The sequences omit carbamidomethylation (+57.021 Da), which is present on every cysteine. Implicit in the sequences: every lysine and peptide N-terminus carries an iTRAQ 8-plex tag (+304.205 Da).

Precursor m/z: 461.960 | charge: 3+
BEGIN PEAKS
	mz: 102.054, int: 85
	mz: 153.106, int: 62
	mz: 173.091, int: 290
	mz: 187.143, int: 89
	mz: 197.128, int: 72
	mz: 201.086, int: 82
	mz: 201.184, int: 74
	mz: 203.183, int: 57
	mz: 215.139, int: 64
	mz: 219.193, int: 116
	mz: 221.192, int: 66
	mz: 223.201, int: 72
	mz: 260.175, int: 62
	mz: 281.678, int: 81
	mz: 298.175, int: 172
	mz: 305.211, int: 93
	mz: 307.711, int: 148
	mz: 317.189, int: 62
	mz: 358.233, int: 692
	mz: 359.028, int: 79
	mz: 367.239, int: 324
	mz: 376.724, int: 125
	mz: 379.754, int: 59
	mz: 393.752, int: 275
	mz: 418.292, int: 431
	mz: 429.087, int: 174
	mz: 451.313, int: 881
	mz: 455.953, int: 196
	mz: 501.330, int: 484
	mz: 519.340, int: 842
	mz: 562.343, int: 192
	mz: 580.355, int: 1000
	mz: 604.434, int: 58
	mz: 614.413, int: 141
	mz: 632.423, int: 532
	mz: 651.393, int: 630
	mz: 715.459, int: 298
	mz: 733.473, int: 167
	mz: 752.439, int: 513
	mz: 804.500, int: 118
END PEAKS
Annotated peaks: [(451.313, "y1"), (580.355, "y2"), (651.393, "y3"), (752.439, "y4"), (376.724, "y4++"), (418.292, "b1"), (519.340, "b2"), (632.423, "b3"), (733.473, "b4"), (804.500, "b5"), (562.343, "y2-H2O"), (281.678, "y2-H2O++"), (501.330, "b2-H2O"), (614.413, "b3-H2O"), (715.459, "b4-H2O"), (604.434, "a3"), (455.953, "p-H2O+++"), (173.091, "TA internal"), (187.143, "TI-CO internal"), (197.128, "TI-H2O internal"), (201.086, "AE internal"), (215.139, "TI internal"), (102.054, "imm. E"), (305.211, "cleaved tag")]
Assignment: ITITAEK
Estimated probability: 99%
Competing matches: none close
Modifications: only the fixed ones
Formula: C48[13C]14H110N14[15N]2O18
Calculated monoisotopic mass: 1382.8594 Da
Bond coverage: 6 of 6
Observed mass: 1382.858 Da

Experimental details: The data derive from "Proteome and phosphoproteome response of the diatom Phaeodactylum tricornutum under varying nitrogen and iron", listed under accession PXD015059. Organism(s): Phaeodactylum tricornutum. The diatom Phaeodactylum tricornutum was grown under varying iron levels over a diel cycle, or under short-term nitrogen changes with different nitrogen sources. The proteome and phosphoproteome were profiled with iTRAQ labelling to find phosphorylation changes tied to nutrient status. Experimental condition: material: cells; fraction: fraction 1. Data acquired on LTQ Orbitrap Velos.